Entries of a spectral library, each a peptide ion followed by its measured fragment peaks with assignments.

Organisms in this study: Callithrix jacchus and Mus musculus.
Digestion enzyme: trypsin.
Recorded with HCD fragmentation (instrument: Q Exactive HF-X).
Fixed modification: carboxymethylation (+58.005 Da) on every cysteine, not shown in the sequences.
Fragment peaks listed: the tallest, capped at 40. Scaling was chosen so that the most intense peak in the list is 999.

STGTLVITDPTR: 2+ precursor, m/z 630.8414
> 101.071 = 213
> 102.055 = 192
> 110.071 = 366
> 120.080 = 585
> 129.102 = 645
> 130.086 = 243
> 131.081 = 191
> 136.075 = 572
> 147.112 = 483
> 159.076 = 205
> 173.128 = 999
> 175.119 = 555 "y1"
> 186.123 = 458
> 187.144 = 191
> 201.123 = 670
> 214.119 = 292
> 215.138 = 269
> 217.133 = 220
> 248.159 = 189
> 283.139 = 330
> 288.203 = 225
> 304.181 = 217
> 333.190 = 252
> 373.218 = 729 "y3"
> 416.295 = 527
> 428.221 = 304
> 498.255 = 449
> 541.302 = 244 "b6-H2O"
> 556.812 = 200
> 589.293 = 261 "y5"
> 627.297 = 201
> 702.374 = 554 "y6"
> 717.387 = 232
> 774.361 = 252
> 801.440 = 389 "y7"
> 914.524 = 251 "y8"
> 946.402 = 301
> 1015.552 = 216
> 1061.442 = 506
> 1148.465 = 699
Assignment confidence: very strong, 99%

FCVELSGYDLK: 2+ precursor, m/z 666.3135
> 102.055 = 97 "E immonium"
> 110.071 = 605
> 120.081 = 650 "F immonium"
> 129.102 = 401 "y1-H2O"
> 130.086 = 177 "y1-NH3"
> 134.027 = 108
> 136.076 = 439 "Y immonium"
> 147.112 = 237 "y1"
> 157.096 = 101
> 175.119 = 96
> 187.144 = 140
> 201.123 = 128
> 204.134 = 221
> 215.138 = 117
> 216.097 = 120
> 229.118 = 98
> 243.133 = 144
> 249.160 = 154
> 260.196 = 96 "y2"
> 262.140 = 98
> 281.095 = 424 "a2"
> 301.152 = 141
> 304.198 = 143
> 309.090 = 287 "b2"
> 318.177 = 461
> 342.140 = 98
> 417.245 = 285
> 426.235 = 102
> 546.287 = 381
> 595.362 = 162
> 638.401 = 142
> 659.371 = 598
> 682.342 = 147 "y6"
> 737.466 = 366
> 765.460 = 999
> 772.458 = 206
> 795.426 = 129 "y7"
> 864.531 = 234
> 921.542 = 111
> 924.455 = 120 "y8"
Assignment confidence: very strong, 99%